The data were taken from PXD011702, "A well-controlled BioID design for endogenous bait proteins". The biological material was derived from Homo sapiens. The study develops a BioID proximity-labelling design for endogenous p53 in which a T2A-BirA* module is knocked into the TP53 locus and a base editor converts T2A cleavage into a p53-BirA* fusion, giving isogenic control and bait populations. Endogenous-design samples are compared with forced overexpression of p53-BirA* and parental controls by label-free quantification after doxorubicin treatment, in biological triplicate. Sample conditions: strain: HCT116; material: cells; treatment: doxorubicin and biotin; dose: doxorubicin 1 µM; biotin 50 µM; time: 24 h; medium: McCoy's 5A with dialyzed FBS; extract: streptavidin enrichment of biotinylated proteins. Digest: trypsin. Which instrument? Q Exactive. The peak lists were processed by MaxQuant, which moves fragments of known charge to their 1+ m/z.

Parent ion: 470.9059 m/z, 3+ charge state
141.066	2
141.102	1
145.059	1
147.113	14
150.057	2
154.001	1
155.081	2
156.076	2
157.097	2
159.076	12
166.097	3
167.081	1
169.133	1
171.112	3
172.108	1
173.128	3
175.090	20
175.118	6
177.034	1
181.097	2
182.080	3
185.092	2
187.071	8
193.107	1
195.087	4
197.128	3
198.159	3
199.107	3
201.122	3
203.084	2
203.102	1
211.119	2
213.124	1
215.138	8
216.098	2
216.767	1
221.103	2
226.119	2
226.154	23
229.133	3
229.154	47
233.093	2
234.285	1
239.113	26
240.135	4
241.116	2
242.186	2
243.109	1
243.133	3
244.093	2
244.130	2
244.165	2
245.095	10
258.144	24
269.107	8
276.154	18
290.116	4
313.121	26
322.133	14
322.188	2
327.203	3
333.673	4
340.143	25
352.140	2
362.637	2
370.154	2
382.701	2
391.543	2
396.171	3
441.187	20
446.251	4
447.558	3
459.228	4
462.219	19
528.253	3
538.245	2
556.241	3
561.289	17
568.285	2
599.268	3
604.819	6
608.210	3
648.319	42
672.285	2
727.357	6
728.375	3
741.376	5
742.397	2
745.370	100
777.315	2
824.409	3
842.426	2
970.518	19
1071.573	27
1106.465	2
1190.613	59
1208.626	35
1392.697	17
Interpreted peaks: 147.113 (y(1) +K) | 276.154 (y(2) +E) | 203.102 (y(3)²⁺ +E) | 462.219 (y(4) +G) | 561.289 (y(5) +V) | 648.319 (y(6) +S) | 745.370 (y(7) +P) | 970.518 (y(9) +PK) | 1071.573 (y(10) +T) | 1208.626 (y(11) +H) | 604.819 (y(11)²⁺) | 203.084 (b(2) +AM) | 340.143 (b(3) +H) | 441.187 (b(4) +T) | 221.103 (b(4)²⁺) | 538.245 (b(5) +P) | 333.673 (b(6)²⁺ +K) | 568.285 (b(11)²⁺) | 258.144 (y(2)-H2O) | 727.357 (y(7)-H2O) | 1190.613 (y(11)-H2O) | 322.133 (b(3)-H2O) | 175.090 (a(2)) | 157.097 (int(VG)) | 159.076 (int(GE-CO)) | 167.081 (int(PS-H2O)) | 171.112 (int(TP-CO)) | 181.097 (int(TP-H2O)) | 185.092 (int(PS)) | 187.071 (int(GE)) | 198.159 (int(PK-CO)) | 199.107 (int(TP)) | 211.119 (int(HT-CO)) | 226.119 (int(SVG-H2O)) | 226.154 (int(PK)) | 239.113 (int(HT)) | 244.130 (int(SVG)) | 269.107 (int(MH)) | 327.203 (int(TPK)) | 370.154 (int(MHT)) | 599.268 (int(PSVGEE))
Top hit: AMHTPKPSVGEEK
P(correct): 99%
PTMs: none
Formula: C60H99N17O20S
Explained intensity: 71%
Bonds covered: 11 of 12
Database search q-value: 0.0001
Species: Homo sapiens
Residues whose order the peaks leave open: A1-M2